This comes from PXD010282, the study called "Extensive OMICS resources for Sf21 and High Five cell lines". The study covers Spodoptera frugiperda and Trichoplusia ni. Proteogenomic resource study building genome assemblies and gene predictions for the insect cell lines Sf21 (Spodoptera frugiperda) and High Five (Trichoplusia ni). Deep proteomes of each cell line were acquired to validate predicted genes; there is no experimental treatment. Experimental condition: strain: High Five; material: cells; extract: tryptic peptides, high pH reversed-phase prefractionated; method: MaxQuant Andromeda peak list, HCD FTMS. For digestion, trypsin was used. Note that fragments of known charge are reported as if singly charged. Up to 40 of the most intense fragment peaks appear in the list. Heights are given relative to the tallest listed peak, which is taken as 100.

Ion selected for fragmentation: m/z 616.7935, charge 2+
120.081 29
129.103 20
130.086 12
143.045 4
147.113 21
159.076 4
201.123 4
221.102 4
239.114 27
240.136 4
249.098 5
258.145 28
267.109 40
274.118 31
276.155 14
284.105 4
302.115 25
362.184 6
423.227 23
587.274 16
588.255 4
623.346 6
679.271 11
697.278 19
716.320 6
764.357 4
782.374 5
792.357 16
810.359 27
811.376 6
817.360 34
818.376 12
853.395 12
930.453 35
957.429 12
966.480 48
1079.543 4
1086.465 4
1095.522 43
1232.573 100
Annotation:
120.08 → imm F
129.10 → y1-H2O
130.09 → y1-NH3
147.11 → y1
201.12 → int(SL)
239.11 → a2
249.10 → b2-H2O
258.15 → y2-H2O
267.11 → b2
276.16 → y2
362.18 → b3-H2O
423.23 → y3
623.35 → y5
679.27 → b6-H2O
697.28 → b6
782.37 → a7
792.36 → b7-H2O
810.36 → b7
853.40 → y7
957.43 → b8
966.48 → y8
1086.47 → b9
1095.52 → y9
1232.57 → parent
Shortlist: {"HELDDSLFEK": "99%"}
Mods: none | Formula: C54H81N13O20 | Calculated monoisotopic mass: 1231.5721 Da | Intensity explained: 73% | Bond coverage: 8 of 9 | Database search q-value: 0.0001 | From protein: Kinesin-like protein KIF13A isoform X1 (LOC113501815, A0A7E5WDX4) | Residues whose order the peaks leave open: none